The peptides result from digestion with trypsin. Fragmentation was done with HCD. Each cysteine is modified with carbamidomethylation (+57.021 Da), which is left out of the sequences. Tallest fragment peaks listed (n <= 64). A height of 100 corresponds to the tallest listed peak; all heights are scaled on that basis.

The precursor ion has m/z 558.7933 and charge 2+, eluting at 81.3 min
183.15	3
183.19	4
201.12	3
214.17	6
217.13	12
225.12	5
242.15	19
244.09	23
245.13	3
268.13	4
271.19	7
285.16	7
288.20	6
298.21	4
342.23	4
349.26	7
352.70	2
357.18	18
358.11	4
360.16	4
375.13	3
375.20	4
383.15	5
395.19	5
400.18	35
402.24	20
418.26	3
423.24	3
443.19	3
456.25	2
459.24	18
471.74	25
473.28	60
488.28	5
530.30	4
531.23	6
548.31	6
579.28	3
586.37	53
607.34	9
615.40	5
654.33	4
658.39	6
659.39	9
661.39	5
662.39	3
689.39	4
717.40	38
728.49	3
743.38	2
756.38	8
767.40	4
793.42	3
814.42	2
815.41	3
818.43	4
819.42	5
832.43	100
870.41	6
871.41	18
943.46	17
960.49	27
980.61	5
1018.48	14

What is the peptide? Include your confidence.
(carb)-LQDMLANLR
Probability: 99%
Lower-ranked matches: none

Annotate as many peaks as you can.
832.43	y7
473.28	y4
586.37	y5
717.40	y6
400.18	b3
960.49	y8
471.74	y8-H2O(2+)
244.09	int(QD)
402.24	y3
943.46	y8-NH3
285.16	b2
531.23	b4
288.20	y2
383.15	b3-NH3
268.13	b2-NH3
360.16	int(DML)
815.41	y7-NH3
375.13	int(QDM)
456.25	y4-NH3
814.42	y7-H2O

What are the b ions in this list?
b2, b3 and b4.